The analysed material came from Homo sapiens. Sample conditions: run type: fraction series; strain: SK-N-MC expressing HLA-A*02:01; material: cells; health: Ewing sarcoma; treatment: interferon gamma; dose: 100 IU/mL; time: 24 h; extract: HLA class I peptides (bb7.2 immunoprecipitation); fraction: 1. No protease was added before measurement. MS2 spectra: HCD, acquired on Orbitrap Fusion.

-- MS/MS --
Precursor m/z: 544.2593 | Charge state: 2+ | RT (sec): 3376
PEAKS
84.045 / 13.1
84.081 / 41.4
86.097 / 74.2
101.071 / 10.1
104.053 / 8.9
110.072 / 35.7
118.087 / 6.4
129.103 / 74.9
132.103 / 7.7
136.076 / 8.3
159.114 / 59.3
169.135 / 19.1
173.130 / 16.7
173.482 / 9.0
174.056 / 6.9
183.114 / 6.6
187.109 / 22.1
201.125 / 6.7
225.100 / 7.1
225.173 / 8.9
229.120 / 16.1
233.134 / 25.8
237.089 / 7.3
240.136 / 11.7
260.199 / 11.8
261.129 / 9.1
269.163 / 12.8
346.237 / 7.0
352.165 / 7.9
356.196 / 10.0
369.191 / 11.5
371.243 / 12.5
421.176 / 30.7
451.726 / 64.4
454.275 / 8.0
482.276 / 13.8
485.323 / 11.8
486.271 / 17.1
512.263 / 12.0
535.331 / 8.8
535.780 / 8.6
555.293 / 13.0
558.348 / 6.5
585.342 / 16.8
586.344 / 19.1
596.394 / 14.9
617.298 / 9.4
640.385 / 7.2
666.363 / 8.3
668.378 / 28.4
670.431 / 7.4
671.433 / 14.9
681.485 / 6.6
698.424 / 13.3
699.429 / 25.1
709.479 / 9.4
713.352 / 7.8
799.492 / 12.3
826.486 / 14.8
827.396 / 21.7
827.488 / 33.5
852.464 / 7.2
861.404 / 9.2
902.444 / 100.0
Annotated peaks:
132.103 y1+
269.163 y2+
356.196 y3+
713.352 y6+
827.396 y7+
261.129 b2+
233.134 a2+
512.263 precursor-CH4SO++
84.045 immonium E-H2O
86.097 immonium L/I
104.053 immonium M
110.072 immonium H
Interpretation: M(ox)LNDELSHI (near certain)
PTMs: oxidation on M1; Elemental formula: C45H74N12O17S; Monoisotopic mass: 1086.5016 Da; Share of listed intensity explained: 20%; Protein: E3 ubiquitin-protein ligase TRAF7 (TRAF7, Q6Q0C0); Position in protein: 360-368; Taxon: Homo sapiens; Order not shown by the fragments: M1-L2, D4-L6